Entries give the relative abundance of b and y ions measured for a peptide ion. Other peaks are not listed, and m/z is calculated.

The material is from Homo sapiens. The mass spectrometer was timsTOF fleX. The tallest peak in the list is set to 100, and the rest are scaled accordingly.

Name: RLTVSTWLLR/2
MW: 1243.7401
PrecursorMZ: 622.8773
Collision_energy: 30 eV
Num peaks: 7
587.366 86 y4
658.388 49 b6
844.468 65 b7
874.515 32 y7
957.552 28 b8
1070.636 100 b9
1088.646 40 y9

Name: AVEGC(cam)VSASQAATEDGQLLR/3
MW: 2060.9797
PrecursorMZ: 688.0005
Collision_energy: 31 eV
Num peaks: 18
401.287 68 y3
466.246 100 y8²⁺
501.764 48 y9²⁺
537.283 95 y10²⁺
586.367 40 y5
616.276 73 b6
701.394 74 y6
774.345 45 b8
830.437 38 y7
861.377 24 b9
931.484 74 y8
946.444 37 y18²⁺
989.436 13 b10
1002.521 59 y9
1060.473 56 b11
1073.559 27 y10
1131.510 11 b12
1232.558 62 b13

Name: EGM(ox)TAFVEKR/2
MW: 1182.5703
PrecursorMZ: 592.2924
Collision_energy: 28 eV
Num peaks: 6
432.257 32 y3
531.325 95 y4
678.393 36 y5
749.430 43 y6
752.328 100 b7
850.478 76 y7